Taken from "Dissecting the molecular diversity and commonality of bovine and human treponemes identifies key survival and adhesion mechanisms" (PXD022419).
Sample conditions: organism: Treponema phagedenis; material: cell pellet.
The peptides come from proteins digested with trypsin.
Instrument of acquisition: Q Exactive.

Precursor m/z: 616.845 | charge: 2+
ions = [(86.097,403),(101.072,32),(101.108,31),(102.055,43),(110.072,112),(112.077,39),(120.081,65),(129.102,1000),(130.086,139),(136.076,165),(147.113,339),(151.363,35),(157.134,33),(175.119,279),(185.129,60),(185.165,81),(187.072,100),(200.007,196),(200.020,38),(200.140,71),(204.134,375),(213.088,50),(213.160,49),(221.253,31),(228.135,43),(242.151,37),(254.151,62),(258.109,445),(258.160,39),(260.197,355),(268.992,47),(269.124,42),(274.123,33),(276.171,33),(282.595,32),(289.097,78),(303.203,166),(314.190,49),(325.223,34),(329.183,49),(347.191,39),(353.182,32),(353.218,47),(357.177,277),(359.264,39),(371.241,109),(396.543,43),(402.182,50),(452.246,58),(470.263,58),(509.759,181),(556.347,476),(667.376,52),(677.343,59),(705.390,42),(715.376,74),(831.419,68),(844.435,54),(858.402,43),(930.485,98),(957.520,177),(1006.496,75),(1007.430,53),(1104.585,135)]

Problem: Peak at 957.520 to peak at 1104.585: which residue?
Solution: The two peaks differ by 147.065; this matches phenylalanine (F), residue mass 147.068.

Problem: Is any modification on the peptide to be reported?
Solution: Yes. Present: carbamidomethylation on C4.

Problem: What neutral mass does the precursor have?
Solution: Applying (m/z − 1.00728) × 2 yields 1231.675 Da.

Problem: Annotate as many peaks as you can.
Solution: y1 = 147.11 | y2 = 204.13 | y3 = 303.20 | y6 = 556.35 | y8 = 844.44 | y9 = 957.52 | y10 = 1104.59 | b2 = 276.17 | b5 = 677.34 | b7 = 831.42 | b8 = 930.49 | y1-H2O = 129.10 | y1-NH3 = 130.09 | y7-NH3 = 667.38 | b2-H2O = 258.16 | b3-H2O = 371.24 | a1 = 101.11 | internal PGV = 254.15 | internal PGVV = 353.22 | internal LC[Carbamidomethyl]Q = 402.18 | Imm-L/I = 86.10 | Imm-Q = 101.07 | Imm-F = 120.08

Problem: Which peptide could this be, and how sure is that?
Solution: KFLC[Carbamidomethyl]QPGVVGK, almost certain, 99%

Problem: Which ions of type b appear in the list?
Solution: b2, b5, b7 and b8.